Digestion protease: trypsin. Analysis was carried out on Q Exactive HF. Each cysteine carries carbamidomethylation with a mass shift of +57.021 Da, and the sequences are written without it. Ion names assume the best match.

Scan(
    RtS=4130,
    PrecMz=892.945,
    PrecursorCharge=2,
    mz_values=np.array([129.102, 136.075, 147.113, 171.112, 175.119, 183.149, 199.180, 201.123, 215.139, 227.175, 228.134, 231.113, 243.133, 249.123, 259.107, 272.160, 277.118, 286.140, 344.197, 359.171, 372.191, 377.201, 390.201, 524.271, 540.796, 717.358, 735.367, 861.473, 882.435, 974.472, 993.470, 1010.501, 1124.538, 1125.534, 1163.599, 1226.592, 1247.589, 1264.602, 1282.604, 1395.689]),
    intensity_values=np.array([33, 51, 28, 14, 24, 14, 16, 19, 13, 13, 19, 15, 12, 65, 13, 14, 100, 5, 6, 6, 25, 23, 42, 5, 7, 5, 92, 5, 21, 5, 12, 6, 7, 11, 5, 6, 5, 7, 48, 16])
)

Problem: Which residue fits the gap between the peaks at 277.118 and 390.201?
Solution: A gap of 113.083 fits leucine or isoleucine (L/I), residue mass 113.084.

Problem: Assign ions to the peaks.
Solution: y1+ +K 147.113, y3+ +TE 377.201, y4+ +F 524.271, y6+ +PN 735.367, y7+ +F 882.435, y8+ +Q 1010.501, y9+ +N 1124.538, y11+ +GT 1282.604, y12+ +L 1395.689, b2+ +EF 277.118, b3+ +L 390.201, y1-H2O+ 129.102, y6-H2O+ 717.358, y8-NH3+ 993.470, y11-H2O+ 1264.602, b2-H2O+ 259.107, b3-H2O+ 372.191, a2+ 249.123, internal LG 171.112, internal LL-CO 199.180, internal LL 227.175, internal LGT 272.160, internal FPN 359.171

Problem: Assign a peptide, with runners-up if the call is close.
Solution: EFLLGTNQFPNFTEK
How sure: 0.99
Lower-ranked matches: none

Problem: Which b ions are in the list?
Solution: b2 and b3.